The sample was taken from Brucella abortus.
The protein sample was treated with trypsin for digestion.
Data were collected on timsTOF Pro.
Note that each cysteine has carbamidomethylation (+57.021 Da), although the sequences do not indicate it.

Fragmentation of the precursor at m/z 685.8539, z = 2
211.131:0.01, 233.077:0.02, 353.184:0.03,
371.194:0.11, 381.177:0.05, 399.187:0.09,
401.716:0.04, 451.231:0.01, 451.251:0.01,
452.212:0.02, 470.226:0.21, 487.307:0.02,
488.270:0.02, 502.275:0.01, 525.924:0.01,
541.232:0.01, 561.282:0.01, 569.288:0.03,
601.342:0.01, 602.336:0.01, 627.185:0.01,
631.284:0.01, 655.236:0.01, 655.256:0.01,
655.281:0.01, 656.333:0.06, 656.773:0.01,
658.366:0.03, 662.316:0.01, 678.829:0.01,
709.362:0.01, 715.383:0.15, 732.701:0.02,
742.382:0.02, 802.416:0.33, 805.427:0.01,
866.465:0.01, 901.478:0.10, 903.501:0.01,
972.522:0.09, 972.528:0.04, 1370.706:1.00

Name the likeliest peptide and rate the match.
1. [Gln->pyro-Glu]-QSSIAVSGGGGPSKR, 99%

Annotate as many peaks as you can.
487.307 = y4, 601.342 = y6, 658.366 = y7, 715.383 = y8, 802.416 = y9, 401.716 = y9 2+, 901.478 = y10, 451.251 = y10 2+, 972.522 = y11, 399.187 = b4, 470.226 = b5, 569.288 = b6, 656.333 = b7, 381.177 = b4-H2O, 452.212 = b5-H2O, 371.194 = a4, 1370.706 = prec